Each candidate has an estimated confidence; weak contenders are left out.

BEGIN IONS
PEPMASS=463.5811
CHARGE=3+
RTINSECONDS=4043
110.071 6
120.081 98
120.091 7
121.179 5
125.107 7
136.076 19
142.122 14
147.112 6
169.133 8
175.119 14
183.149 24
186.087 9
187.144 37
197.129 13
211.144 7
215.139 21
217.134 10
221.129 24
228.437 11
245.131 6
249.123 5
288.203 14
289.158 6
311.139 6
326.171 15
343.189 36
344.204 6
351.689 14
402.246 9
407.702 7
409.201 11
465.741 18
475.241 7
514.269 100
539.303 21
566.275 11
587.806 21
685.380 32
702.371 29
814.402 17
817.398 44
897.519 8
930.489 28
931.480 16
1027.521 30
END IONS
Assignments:
110.07	immonium H
120.08	immonium F
136.08	immonium Y
175.12	y1
183.15	PL-CO internal
187.14	a2
197.13	b2-H2O
211.14	PL internal
215.14	b2
221.13	TF-CO internal
249.12	TF internal
289.16	y2
326.17	PLD internal
351.69	y5²⁺
402.25	y3
409.20	y6²⁺
465.74	y7²⁺
514.27	y8²⁺
539.30	y4
587.81	y9²⁺
702.37	y5
817.40	y6
930.49	y7
1027.52	y8
Candidate: LTFPLDYHLNR, probability 99%
Calculated monoisotopic mass: 1387.7248 Da
Mass error: -2.4 ppm
Explained intensity: 72%
Bonds covered: 9 of 10
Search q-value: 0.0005
Observed mass: 1387.721 Da

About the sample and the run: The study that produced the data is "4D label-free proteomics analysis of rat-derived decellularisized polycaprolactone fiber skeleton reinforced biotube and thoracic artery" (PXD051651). Organism(s): Rattus norvegicus. Recorded for this sample: material: decellularized polycaprolactone fiber reinforced biotube. Peptides were produced with trypsin as the protease. Fragmentation by HCD; spectra measured on Orbitrap Fusion.